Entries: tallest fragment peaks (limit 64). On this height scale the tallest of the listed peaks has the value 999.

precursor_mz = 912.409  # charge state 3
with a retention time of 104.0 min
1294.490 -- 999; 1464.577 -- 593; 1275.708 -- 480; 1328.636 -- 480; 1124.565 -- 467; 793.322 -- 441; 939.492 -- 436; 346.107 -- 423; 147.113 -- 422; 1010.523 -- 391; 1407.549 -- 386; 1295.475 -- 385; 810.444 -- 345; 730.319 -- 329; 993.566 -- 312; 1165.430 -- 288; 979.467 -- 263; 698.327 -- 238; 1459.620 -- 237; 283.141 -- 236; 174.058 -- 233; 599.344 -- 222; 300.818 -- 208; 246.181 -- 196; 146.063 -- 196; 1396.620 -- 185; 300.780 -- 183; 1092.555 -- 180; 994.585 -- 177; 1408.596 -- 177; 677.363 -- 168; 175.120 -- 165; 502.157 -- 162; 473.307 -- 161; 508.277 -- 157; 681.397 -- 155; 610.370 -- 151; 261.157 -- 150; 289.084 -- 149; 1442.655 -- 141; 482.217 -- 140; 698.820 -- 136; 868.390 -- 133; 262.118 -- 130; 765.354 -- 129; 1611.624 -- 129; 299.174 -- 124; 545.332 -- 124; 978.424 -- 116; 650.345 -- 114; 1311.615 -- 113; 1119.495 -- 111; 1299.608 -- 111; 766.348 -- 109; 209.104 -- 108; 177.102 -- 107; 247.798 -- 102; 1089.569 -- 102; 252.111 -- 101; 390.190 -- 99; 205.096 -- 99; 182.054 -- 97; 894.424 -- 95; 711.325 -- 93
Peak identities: y1 147.113; y2 246.181; y4 473.307; y5 610.370; y6 681.397; y7 810.444; y8 939.492; y9 1010.523; y10 1124.565; y12 1328.636; b1 174.058; b2 289.084; b3 346.107; b6 793.322; b9 1165.430; b10 1294.490; b11 1407.549; b12 1464.577; y12-NH3 1311.615; a1 146.063; int(GF-CO) 177.102; int(GF) 205.096; int(AH) 209.104; int(FN) 262.118; int(PC[Carbamidomethyl]DE) 502.157
ID: [Acetyl]-MDGYQRPC[Carbamidomethyl]DEIGFNAEEAHNIVK, probability 0.99
PTMs: acetylation on the N-terminus and carbamidomethylation on C8; Formula: C116H175N33O40S2; Monoisotopic mass: 2734.2116 Da; Intensity explained: 53%

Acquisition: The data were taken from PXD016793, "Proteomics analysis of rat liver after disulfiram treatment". The origin of the sample is Rattus norvegicus. Experimental condition: strain: Sprague-Dawley; material: liver; treatment: none (standard diet alone); dose: 0 mg/kg body weight; medium: standard diet; time: 12 weeks. Enzyme used for proteolysis: trypsin. Instrument = Q Exactive; fragmentation = HCD.